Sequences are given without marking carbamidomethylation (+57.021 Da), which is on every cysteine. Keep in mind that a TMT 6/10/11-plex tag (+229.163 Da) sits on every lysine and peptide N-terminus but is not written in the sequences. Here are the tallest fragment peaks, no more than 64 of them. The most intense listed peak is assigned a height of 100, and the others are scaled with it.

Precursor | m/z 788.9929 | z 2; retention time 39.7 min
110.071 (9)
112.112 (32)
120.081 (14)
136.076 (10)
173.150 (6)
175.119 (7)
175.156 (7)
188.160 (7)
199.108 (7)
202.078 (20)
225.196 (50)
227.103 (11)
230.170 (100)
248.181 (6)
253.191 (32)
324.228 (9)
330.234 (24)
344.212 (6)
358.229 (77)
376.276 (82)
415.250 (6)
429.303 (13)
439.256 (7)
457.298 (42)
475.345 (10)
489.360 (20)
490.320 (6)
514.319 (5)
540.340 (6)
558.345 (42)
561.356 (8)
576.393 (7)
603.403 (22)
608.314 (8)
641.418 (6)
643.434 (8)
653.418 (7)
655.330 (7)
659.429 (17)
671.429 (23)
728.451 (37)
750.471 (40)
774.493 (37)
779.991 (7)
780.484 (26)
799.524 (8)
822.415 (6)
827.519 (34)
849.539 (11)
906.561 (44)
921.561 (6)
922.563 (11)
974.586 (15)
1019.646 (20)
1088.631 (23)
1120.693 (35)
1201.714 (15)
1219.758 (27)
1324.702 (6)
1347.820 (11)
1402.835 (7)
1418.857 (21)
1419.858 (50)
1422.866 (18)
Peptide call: QVTLGVFNLK
Match probability: 80%
Not ruled out: QVTLGVFNIK (15%)
These differ only by I and L, which have the same mass.
Neutral mass: 1575.971 Da
Fragment ions (first sequence): 376.276 [y1], 489.360 [y2], 603.403 [y3], 750.471 [y4], 849.539 [y5], 906.561 [y6], 1019.646 [y7], 1120.693 [y8], 1219.758 [y9], 358.229 [b1], 457.298 [b2], 558.345 [b3], 671.429 [b4], 728.451 [b5], 827.519 [b6], 974.586 [b7], 1088.631 [b8], 1201.714 [b9], 653.418 [b4-H2O], 330.234 [a1], 429.303 [a2], 643.434 [a4], 799.524 [a6], 779.991 [precursor-H2O++], 780.484 [precursor-NH3++], 120.081 [immonium F], 230.170 [cleaved tag]

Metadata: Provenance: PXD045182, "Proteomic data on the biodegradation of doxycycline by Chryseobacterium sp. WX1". The origin of the sample is Chryseobacterium sp. P567. The sample: strain: WX1; material: cells; time: 24 h; medium: doxycycline degradation medium. Digestion protease: trypsin. Instrument: Orbitrap Exploris 480; fragmentation: HCD.